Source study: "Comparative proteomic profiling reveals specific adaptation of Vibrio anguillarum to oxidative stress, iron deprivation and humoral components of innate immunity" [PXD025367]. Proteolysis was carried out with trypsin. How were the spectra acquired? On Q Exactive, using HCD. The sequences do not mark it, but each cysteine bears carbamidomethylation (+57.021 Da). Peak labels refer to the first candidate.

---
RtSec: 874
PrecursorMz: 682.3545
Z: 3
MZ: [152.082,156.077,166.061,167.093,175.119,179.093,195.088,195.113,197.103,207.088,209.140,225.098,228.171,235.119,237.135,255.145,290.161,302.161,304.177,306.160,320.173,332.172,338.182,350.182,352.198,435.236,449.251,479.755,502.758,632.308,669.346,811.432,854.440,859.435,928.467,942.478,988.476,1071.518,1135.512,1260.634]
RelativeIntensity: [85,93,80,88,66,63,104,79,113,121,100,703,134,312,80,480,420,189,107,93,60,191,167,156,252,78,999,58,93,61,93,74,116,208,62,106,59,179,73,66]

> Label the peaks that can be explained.
ion	m/z
int. GH-CO	167.093
int. GH	195.088
int. PP	195.113
a2	197.103
b2-H2O	207.088
b2	225.098
int. PH	235.119
y2-H2O	237.135
y2	255.145
b3-H2O	320.173
int. PPH	332.172
b3	338.182
y3	352.198
b4	435.236
y4	449.251
b9 2+	502.758
b6	669.346
y16 2+	854.440
y9	942.478

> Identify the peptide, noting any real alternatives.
{"HSLPPHPTHVLGEGHPPHV": "99%"}

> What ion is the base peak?
The identity of the m/z 449.251 peak is y4: the last 4 residues (PPHV), charge 1+.

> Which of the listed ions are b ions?
b2, b3, b4, b6 and b9.

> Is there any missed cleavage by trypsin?
No.

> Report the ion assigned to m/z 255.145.
The ion y2 gives the peak at m/z 255.145; it corresponds to the last 2 residues (HV), charge 1+.